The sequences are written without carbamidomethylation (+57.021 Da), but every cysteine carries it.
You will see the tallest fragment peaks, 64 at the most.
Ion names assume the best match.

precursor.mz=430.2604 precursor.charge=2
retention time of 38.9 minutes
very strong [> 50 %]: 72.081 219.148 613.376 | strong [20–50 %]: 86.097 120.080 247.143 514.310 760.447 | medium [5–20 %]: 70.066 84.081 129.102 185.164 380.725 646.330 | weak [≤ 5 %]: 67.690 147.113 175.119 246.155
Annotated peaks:
ion	m/z
y1 +K	147.113
y4 +NRP	514.310
y5 +V	613.376
y6 +F	760.447
y6++	380.725
b2 +VF	247.143
y1-H2O	129.102
a2	219.148
Imm-P	70.066
Imm-V	72.081
Imm-K-NH3	84.081
Imm-F	120.080
Candidates:
1. VFVNRPK (0.98)
Mods: none
Molecular formula: C40H66N12O9
Error: -1.5 ppm
Explained intensity: 85%
Cleavages seen: 4 of 6
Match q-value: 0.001
From protein: Glycosyltransferase family 2 protein (PP_4939, Q88D88)
Organism: Pseudomonas putida
Order not fixed by the main ion series: N4-P6

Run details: Sample: Pseudomonas putida KT2440. Peptides were produced with trypsin as the protease. Data acquired on LTQ Orbitrap XL.